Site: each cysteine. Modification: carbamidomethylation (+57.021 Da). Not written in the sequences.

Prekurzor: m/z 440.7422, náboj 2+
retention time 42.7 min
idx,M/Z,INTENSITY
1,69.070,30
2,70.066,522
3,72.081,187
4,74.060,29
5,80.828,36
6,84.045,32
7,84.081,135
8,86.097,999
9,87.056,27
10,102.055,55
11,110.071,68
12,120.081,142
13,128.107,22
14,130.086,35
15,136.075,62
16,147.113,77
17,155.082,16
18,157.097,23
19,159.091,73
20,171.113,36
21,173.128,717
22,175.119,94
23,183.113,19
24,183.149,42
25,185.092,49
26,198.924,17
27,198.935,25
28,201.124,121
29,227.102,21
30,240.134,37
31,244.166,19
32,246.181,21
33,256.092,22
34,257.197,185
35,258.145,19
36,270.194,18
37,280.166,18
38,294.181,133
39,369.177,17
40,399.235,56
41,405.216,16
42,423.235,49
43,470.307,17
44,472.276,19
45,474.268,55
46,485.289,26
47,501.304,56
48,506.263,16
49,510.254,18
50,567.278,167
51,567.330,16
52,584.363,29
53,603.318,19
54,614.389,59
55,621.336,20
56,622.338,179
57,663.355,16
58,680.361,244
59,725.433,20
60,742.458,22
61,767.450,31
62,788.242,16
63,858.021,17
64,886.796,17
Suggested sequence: SILGSEFK
Match confidence: 98%
Modified residues: none; Elemental formula: C40H65N9O13; Calculated mass: 879.4702 Da; Explained intensity: 56%; Bond coverage: 5 of 7; Source protein: GPI transamidase component PIG-T (A0A5K4F8T3); Measured neutral mass: 879.470 Da; Residues the ladder does not order: S1-I2, S5-E6
Ion assignments:
imm E-18	84.05
imm K-17	84.08
imm L/I	86.10
imm E	102.06
imm F	120.08
y1-17	130.09
y1	147.11
internal-LG	171.11
a2	173.13
b2-18	183.11
b2	201.12
internal-LGS-18	240.13
internal-LGS	258.15
y2	294.18
y3-18	405.22
y4	510.25
y5	567.28
y6	680.36

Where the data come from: The sample was obtained from Schistosoma mansoni. Conditions of this sample: material: esophageal fragment; time: adult, 45 days after mouse infection. Proteolysis was carried out with trypsin.